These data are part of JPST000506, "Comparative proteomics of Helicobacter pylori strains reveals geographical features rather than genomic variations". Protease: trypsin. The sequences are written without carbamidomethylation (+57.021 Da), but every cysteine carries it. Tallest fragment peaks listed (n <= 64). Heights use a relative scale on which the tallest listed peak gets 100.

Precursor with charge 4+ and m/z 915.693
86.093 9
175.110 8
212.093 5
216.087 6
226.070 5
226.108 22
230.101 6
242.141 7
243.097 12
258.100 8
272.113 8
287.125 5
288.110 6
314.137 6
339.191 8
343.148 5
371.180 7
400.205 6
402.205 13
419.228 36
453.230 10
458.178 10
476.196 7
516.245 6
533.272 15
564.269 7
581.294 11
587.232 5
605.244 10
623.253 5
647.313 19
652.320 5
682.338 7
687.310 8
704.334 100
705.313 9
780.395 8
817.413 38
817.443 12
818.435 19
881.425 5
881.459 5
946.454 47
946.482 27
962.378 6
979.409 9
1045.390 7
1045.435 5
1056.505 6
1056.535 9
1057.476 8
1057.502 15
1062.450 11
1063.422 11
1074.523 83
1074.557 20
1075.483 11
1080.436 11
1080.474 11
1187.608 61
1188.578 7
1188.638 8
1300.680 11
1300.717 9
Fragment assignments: 476.20 (b5), 687.31 (y6-NH3), 704.33 (y6), 817.44 (y7), 946.48 (y8), 962.38 (b9-NH3), 979.41 (b9), 1056.54 (y9-H2O), 1057.50 (y9-NH3), 1062.45 (b10-H2O), 1063.42 (b10-NH3), 1074.52 (y9), 1080.47 (b10), 1187.61 (y10), 1300.72 (y11)
Putative peptide: TSTADFNNQTPQINQAQTLANTLIQELGNNPFR
Assignment confidence: probable
PTMs: none
Chemical formula: C156H247N47O55
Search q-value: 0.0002
Source protein: Outer membrane beta-barrel protein (HK440_06510, A0AAE7ASZ4)
Organism: Helicobacter pylori
Measured neutral mass: 3658.743 Da